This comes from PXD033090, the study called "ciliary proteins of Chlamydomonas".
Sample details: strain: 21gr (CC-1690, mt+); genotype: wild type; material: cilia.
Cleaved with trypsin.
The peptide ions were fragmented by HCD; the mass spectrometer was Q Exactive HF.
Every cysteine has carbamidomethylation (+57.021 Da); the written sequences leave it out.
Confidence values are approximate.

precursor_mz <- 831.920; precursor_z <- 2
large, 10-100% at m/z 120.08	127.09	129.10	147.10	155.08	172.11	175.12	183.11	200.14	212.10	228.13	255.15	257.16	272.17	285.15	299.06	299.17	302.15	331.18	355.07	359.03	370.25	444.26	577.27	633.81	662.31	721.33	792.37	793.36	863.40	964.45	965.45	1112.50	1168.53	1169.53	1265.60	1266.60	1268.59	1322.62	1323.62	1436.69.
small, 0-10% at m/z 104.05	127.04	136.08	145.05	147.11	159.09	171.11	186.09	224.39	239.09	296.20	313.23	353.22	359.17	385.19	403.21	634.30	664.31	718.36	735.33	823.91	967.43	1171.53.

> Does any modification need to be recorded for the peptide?
No.

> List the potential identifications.
AGVLGPGFTAAGSSSMPR [very strong, 99%]

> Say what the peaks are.
175.12 y1 +R
272.17 y2 +P
403.21 y3 +M
577.27 y5 +SS
664.31 y6 +S
721.33 y7 +G
792.37 y8 +A
863.40 y9 +A
964.45 y10 +T
1168.53 y12 +GF
1265.60 y13 +P
1322.62 y14 +G
718.36 y15^2+ +L
228.13 b3 +AGV
255.15 y2-NH3
200.14 a3
212.10 int(GPG)
302.15 int(PGF)
104.05 imm(M)
120.08 imm(F)
965.45 y10 M+1
1169.53 y12 M+1

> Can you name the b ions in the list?
b3.

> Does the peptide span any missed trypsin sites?
No.